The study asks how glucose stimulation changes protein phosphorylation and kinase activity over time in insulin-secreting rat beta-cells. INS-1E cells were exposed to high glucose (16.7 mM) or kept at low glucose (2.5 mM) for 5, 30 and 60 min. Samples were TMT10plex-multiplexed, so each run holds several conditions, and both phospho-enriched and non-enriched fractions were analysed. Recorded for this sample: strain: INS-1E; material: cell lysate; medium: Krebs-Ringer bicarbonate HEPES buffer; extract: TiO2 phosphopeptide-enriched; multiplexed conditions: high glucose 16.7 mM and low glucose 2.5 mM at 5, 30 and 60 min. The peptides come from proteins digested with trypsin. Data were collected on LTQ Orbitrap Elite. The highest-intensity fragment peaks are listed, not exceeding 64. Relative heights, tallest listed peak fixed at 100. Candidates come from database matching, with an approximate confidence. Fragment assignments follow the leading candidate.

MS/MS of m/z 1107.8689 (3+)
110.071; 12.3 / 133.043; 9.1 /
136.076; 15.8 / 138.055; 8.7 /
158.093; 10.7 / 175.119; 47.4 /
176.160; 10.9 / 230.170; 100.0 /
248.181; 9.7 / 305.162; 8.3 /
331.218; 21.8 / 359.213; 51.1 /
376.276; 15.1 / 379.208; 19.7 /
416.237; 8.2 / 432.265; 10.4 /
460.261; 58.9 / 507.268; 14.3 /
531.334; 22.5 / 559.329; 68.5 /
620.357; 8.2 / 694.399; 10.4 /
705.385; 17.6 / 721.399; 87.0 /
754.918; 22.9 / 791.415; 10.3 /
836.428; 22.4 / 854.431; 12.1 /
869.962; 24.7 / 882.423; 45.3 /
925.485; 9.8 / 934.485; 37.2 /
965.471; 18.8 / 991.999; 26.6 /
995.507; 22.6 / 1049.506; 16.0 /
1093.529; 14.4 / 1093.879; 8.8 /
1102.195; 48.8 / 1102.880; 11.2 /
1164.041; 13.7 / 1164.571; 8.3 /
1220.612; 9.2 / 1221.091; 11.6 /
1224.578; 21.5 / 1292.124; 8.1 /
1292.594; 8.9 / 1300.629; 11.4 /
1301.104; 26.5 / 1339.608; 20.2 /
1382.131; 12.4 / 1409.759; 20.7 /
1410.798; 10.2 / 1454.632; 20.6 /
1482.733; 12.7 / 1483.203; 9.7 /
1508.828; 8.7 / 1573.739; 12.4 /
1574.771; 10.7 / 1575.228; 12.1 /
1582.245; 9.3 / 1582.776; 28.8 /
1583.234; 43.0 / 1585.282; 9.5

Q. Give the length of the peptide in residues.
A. The peptide is 24 residues long.

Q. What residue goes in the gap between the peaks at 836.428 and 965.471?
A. The residue mass of glutamate (E) is 129.043, which matches the gap of 129.043.

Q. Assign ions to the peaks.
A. {"immonium C(cam)": 133.043, "immonium Y": 136.076, "y(1)-NH3": 158.093, "y(1)": 175.119, "intact tag": 230.170, "y(2)-NH3": 305.162, "a(1)": 331.218, "b(1)": 359.213, "y(3)": 379.208, "a(2)": 432.265, "b(2)": 460.261, "y(4)": 507.268, "a(3)": 531.334, "b(3)": 559.329, "y(5)": 620.357, "y(10)^2": 705.385, "y(6)": 721.399, "y(11)^2": 754.918, "y(7)": 836.428, "a(5)": 854.431, "y(13)^2": 869.962, "b(5)": 882.423, "y(14)-H2O^2": 925.485, "y(14)^2": 934.485, "y(8)": 965.471, "y(15)^2": 991.999, "b(6)": 995.507, "y(16)^2": 1049.506, "parent-NH3^3": 1102.195, "y(18)^2": 1164.041, "b(8)": 1224.578, "b(18)-NH3^2": 1292.594, "b(18)^2": 1301.104, "b(9)": 1339.608, "y(21)^2": 1382.131, "y(10)": 1409.759, "b(10)": 1454.632, "y(11)": 1508.828}

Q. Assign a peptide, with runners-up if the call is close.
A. [TMT6plex]-ETVYC[Carbamidomethyl]LNDDDETEVSK[TMT6plex]EDTIQGFR [99%]